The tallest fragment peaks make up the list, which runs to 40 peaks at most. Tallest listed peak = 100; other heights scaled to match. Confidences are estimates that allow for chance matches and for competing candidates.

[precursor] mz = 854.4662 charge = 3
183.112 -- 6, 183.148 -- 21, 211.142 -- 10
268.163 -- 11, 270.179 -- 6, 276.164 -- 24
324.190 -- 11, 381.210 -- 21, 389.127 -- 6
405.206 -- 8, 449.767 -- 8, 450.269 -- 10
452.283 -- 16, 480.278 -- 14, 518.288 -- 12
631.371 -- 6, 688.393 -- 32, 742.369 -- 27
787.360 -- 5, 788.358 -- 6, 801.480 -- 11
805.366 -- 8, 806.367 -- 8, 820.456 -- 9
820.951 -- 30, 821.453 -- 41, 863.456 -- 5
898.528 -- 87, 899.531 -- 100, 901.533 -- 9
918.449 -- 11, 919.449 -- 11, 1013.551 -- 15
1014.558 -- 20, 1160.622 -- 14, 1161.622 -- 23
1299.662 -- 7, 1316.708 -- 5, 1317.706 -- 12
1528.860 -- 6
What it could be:
1. GTLM[Oxidation]ELGISPIITSGLVM[Oxidation]QLLAGSK (60%)
Neutral mass: 2560.377 Da
Peak assignments: y8+ (863.456) | b9+ (918.449) | b9+ 13C (919.449) | y15-H2O+ (1528.860)

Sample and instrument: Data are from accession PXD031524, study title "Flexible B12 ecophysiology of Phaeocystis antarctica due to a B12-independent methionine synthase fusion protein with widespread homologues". Derived from Phaeocystis antarctica. The peptides come from proteins digested with trypsin. The mass spectrometer used for acquisition was Q Exactive.